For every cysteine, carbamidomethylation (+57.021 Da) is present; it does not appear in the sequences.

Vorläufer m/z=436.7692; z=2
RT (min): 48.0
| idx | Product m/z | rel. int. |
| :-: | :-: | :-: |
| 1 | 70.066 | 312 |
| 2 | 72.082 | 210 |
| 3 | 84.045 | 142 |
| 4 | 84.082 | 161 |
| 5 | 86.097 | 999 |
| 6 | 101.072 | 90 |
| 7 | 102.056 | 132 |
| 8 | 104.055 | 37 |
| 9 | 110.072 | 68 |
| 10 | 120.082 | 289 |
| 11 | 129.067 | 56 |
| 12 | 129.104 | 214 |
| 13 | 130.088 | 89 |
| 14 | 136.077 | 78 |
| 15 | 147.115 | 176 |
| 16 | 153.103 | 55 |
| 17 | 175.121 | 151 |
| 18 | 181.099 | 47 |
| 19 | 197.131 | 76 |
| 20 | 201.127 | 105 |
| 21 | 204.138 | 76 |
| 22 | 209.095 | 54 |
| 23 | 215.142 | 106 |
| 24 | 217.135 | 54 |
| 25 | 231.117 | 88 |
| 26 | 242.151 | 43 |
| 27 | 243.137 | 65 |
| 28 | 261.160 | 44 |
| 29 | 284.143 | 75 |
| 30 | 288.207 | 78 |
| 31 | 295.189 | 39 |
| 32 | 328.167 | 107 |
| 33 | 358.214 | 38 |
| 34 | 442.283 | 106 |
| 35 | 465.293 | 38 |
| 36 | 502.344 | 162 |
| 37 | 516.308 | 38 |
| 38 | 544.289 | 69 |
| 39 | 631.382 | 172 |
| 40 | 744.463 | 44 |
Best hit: GALETLLR, 98%
Chemical formula: C38H69N11O12 | Calculated monoisotopic mass: 871.5127 Da | Intensity explained: 42% | Cleavages seen: 5 of 7 | Protein: Programmed cell death 6-interacting protein (PDCD6IP, Q8WUM4) | Residues: 63-70 | Species: Homo sapiens
Matched peaks: 84.045 [E-H2O immonium], 86.097 [L/I immonium], 101.072 [a2], 102.056 [E immonium], 129.067 [b2], 175.121 [y1], 242.151 [b3], 288.207 [y2], 502.344 [y4], 631.382 [y5], 744.463 [y6]

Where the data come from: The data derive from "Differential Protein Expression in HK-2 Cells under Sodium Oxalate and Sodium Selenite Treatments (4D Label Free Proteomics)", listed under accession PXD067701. Derived from Homo sapiens. Urea lysis, FASP trypsin digestion; nanoLC (EASY nLC 1200, 30 cm C18, 150 min gradient) on Q Exactive HF-X, data-dependent acquisition, HCD top 60. The sample: strain: HK-2; material: cells. The enzyme used for digestion was trypsin. The peptide ions were fragmented by HCD.